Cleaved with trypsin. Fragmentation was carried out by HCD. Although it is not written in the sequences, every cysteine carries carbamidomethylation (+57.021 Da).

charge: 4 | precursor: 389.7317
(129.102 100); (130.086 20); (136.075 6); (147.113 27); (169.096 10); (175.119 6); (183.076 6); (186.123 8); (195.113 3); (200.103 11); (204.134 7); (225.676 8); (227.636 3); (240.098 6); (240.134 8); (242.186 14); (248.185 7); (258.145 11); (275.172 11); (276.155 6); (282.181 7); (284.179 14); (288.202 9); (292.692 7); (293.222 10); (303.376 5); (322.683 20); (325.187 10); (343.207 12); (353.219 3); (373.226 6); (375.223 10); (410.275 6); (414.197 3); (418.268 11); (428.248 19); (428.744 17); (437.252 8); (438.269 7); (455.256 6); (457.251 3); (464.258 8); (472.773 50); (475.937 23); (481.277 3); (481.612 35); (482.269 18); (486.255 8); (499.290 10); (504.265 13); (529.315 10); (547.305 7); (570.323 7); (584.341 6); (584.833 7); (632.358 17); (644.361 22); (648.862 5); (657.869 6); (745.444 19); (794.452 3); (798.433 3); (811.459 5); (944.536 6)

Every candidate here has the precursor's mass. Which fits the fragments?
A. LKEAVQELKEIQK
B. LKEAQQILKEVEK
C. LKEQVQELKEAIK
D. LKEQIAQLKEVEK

The answer is D.

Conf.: firm
Assignments: y1-18 (129.102), y1-17 (130.086), y1 (147.113), int AQ (200.103), b2 (242.186), y2-18 (258.145), y2 (276.155), y6^2+ (373.226), y3 (375.223), y7-18^2+ (428.248), y7-17^2+ (428.744), y7^2+ (437.252), y8-17^2+ (464.258), y8^2+ (472.773), b4-18 (481.277), y12^3+ (481.612), y4-18 (486.255), b4 (499.290), y4 (504.265), y9^2+ (529.315), y10-18^2+ (584.341), y10-17^2+ (584.833), y5 (632.358), y11-18^2+ (648.862), y11^2+ (657.869), y6 (745.444), b7 (811.459), y8 (944.536)